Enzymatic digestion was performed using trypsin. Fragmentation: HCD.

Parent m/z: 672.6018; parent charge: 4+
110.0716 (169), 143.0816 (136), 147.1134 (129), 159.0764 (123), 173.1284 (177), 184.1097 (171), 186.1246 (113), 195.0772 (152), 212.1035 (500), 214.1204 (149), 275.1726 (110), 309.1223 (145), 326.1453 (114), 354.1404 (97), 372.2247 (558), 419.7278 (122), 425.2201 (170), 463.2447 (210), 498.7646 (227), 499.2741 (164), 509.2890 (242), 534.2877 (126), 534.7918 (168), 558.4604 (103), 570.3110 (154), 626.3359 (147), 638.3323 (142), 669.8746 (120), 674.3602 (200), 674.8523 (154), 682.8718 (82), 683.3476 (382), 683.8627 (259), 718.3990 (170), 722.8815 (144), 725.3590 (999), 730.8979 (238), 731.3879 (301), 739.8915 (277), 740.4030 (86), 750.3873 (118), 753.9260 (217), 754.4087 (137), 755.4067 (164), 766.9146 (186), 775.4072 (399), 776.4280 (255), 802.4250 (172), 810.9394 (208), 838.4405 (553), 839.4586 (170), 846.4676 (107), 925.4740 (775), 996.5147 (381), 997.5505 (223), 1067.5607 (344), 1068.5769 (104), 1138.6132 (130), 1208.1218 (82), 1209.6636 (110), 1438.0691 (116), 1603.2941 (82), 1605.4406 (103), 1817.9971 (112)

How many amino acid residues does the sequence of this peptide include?
Length: 25 residues.

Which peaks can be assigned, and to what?
110.0716: immonium H | 143.0816: int AA | 147.1134: y1 | 159.0764: int AS | 184.1097: a2 | 186.1246: int NV-CO | 195.0772: b2-NH3 | 212.1035: b2 | 214.1204: int NV | 275.1726: y2 | 309.1223: b3-NH3 | 326.1453: b3 | 354.1404: int SEH | 372.2247: y3 | 419.7278: y7++ | 425.2201: b4 | 463.2447: y8++ | 498.7646: y9++ | 509.2890: y4 | 534.2877: y10++ | 534.7918: y10++ iso1 | 638.3323: y5 | 683.3476: b12++ | 725.3590: y6 | 730.8979: b13-H2O++ | 731.3879: b13-NH3++ | 739.8915: b13++ | 775.4072: b14++ | 802.4250: b15-NH3++ | 810.9394: b15++ | 838.4405: y7 | 925.4740: y8 | 996.5147: y9 | 1067.5607: y10

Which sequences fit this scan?
NPNVQQALRQESLAAAASISEHPQK
Confidence: confident, 99%